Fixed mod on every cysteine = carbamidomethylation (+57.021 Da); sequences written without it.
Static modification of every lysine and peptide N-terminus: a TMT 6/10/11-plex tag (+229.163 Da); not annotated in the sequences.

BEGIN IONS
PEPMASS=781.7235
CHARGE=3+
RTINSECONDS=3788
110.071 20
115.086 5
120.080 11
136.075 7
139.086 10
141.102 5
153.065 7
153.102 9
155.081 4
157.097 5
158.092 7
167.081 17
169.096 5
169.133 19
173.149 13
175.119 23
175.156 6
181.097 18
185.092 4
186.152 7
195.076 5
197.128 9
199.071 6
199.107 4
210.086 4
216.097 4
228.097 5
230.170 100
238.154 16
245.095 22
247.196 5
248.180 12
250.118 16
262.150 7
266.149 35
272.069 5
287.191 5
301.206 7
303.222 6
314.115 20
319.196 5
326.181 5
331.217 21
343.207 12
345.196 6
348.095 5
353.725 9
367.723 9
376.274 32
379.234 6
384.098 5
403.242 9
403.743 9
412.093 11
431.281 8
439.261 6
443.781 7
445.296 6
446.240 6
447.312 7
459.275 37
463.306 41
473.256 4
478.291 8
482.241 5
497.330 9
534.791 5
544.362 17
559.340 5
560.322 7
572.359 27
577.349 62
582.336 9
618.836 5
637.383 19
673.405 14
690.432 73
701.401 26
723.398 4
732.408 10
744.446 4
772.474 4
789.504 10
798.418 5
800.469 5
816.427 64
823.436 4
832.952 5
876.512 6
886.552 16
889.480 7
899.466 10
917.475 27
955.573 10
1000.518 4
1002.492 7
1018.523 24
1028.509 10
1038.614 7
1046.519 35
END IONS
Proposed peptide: TQIEDTEPM(ox)S(ph)PVLNSK
Confidence: 0.99
Other possibilities: -
PTMs: oxidation on M9 and phosphorylation on S10 | Elemental formula: C91[13C]8H166N21[15N]2O37PS | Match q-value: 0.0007 | Protein: TP53-binding protein 1 (TP53BP1, Q12888) | Organism: Homo sapiens | Residues whose order the peaks leave open: P8-S10
Matched peaks:
169.133 → internal PV-CO
197.128 → internal PV
230.170 → whole tag
245.095 → internal PM(ox)
303.222 → a1
331.217 → b1
376.274 → y1
412.093 → internal PM(ox)S(ph)
431.281 → a2
443.781 → y6^2+
445.296 → y2-H2O
459.275 → b2
463.306 → y2
478.291 → y7-H3PO4^2+
544.362 → a3
559.340 → y3-H2O
560.322 → y3-NH3
572.359 → b3
577.349 → y3
673.405 → y4-NH3
690.432 → y4
701.401 → b4
772.474 → y5-NH3
789.504 → y5
798.418 → b5-H2O
816.427 → b5
886.552 → y6
889.480 → a6
899.466 → b6-H2O
917.475 → b6
955.573 → y7-H3PO4
1018.523 → a7
1028.509 → b7-H2O
1046.519 → b7

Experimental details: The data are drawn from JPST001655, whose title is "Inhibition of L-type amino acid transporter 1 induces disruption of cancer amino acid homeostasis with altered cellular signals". In terms of species, the sample is from Homo sapiens. Conditions of this sample: material: biliary tract cancer cells; strain: KKU-100; time: 15 min; extract: Fe(III)-IMAC phosphopeptide enrichment. Cleaved with trypsin. Which instrument? Q Exactive.